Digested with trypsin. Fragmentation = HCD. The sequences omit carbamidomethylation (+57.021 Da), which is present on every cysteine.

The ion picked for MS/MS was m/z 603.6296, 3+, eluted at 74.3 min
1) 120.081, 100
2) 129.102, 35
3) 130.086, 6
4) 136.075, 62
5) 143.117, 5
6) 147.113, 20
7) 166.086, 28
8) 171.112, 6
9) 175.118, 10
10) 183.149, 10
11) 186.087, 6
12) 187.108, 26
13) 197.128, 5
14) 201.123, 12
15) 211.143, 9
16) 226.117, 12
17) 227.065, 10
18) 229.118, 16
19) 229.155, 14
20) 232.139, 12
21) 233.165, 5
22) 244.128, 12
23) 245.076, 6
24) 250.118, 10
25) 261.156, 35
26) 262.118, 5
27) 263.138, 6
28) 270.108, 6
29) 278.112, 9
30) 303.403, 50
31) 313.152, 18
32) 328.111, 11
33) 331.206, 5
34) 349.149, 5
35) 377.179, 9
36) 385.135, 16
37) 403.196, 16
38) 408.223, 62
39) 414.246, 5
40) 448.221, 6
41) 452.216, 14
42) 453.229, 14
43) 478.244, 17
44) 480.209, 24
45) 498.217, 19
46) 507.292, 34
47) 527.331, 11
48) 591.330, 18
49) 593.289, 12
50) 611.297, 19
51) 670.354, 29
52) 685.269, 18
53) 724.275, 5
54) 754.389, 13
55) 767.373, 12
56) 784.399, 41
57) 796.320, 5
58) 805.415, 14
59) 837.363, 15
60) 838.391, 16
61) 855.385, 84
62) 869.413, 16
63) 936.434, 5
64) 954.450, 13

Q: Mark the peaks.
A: immonium F 120.081, y3+ 408.223, immonium Y 136.075, y6+ 784.399, y2+ 261.156, y1-H2O+ 129.102, y4+ 507.292, y5+ 670.354, b5-H2O+ 480.209, y1+ 147.113, b6+ 611.297, b5+ 498.217, internal PDDIED 685.269, internal DI 229.118, internal GPDD 385.135, b8-H2O+ 837.363, b9+ 954.450, b6-H2O+ 593.289, internal DI-CO 201.123, y6-NH3+ 767.373, y2-NH3+ 244.128, internal PDD 328.111, internal NY-CO 250.118, internal ED-H2O 227.065, internal NYV 377.179, internal NY 278.112, y1-NH3+ 130.086, internal ED 245.076, internal AN 186.087, internal YV 263.138, b2+ 171.112, internal GPD 270.108, internal VANY 448.221, a2+ 143.117, internal ANY 349.149, internal FN 262.118, b9-H2O+ 936.434

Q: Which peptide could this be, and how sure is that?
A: LGPDDIEDVANYVFNK [confident]

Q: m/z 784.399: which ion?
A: Assignment for m/z 784.399: y6+, i.e. the last 6 residues (NYVFNK), charge 1+.